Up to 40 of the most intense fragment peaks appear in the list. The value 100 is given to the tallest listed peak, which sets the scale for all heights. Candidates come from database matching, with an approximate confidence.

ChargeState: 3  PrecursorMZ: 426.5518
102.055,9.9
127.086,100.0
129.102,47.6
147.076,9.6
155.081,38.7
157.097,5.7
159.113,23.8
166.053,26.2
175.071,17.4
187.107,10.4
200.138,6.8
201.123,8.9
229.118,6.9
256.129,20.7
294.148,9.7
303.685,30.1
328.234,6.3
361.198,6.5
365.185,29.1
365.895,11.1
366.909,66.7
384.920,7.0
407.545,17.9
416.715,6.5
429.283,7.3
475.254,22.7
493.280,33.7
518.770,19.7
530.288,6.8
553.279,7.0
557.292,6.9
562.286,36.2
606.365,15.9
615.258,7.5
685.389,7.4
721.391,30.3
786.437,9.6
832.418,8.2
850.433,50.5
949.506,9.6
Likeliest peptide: GPSSVEDIKAKM[+15.9949] [very strong]
Mods: oxidation on M12 | Calculated mass: 1276.6333 Da | Bonds covered: 11 of 11 | Source protein: Nucleophosmin (NPM1, P06748) | Protein's organism: Homo sapiens | Precursor neutral mass: 1276.634 Da | Residues whose order the peaks leave open: none
What each peak is: 166.053 (y1 +M[+15.9949]) | 294.148 (y2 +K) | 365.185 (y3 +A) | 493.280 (y4 +K) | 606.365 (y5 +I) | 303.685 (y5²⁺) | 721.391 (y6 +D) | 361.198 (y6²⁺) | 850.433 (y7 +E) | 949.506 (y8 +V) | 475.254 (y8²⁺) | 518.770 (y9²⁺ +S) | 562.286 (y10²⁺ +S) | 407.545 (y11³⁺ +P) | 155.081 (b2 +GP) | 429.283 (y4-CH4SO) | 786.437 (y7-CH4SO) | 832.418 (y7-H2O) | 416.715 (y7-H2O²⁺) | 530.288 (y10-CH4SO²⁺) | 553.279 (y10-H2O²⁺) | 127.086 (a2) | 147.076 (int SS-CO) | 159.113 (int SV-CO) | 175.071 (int SS) | 187.107 (int SV) | 200.138 (int KA) | 201.123 (int VE-CO) | 229.118 (int VE) | 328.234 (int KAK) | 615.258 (int PSSVED) | 102.055 (imm. E)

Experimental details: The material is from Homo sapiens. Fragmentation mode: HCD.